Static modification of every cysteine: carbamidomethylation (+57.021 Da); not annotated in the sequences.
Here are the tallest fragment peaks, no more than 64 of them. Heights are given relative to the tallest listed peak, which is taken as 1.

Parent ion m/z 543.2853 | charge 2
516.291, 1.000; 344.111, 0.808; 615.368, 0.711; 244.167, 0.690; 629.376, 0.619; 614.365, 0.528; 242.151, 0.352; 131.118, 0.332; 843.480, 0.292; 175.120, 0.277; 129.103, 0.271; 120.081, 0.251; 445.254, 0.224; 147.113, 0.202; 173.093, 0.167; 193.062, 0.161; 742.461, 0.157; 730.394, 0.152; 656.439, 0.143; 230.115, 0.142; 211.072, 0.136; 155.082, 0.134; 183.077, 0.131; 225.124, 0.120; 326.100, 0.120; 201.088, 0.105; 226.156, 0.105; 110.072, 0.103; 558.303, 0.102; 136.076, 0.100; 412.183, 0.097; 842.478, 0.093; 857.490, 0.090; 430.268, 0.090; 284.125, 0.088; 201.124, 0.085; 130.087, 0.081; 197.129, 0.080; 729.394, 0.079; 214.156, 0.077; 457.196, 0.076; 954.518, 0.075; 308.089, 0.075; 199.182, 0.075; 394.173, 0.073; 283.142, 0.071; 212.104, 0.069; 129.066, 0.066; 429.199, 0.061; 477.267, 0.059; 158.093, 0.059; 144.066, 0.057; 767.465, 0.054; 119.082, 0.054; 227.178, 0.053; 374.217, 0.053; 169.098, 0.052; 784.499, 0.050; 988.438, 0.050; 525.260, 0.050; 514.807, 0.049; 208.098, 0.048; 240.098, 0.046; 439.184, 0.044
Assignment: (+42.01)-EGDLIAAQAR [65%]; anything else [35%]
Observed mass: 1084.556 Da
Peak identities:
144.07,a1
158.09,y1-NH3
175.12,y1
201.09,a2
211.07,b2-H2O
326.10,b3-H2O
344.11,b3
374.22,y3
429.20,a4
439.18,b4-H2O
445.25,y4
457.20,b4
516.29,y5
629.38,y6
742.46,y7
857.49,y8

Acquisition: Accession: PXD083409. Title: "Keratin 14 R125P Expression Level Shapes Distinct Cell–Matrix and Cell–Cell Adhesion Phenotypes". Sample organism: Homo sapiens. Conditions of this sample: material: integrin adhesion complexes from keratinocytes; time: 72 h culture; extract: DTBP-crosslinked integrin adhesion complex isolation, in-gel trypsin digestion. The protease used was trypsin. What were the spectra measured on? Q Exactive HF.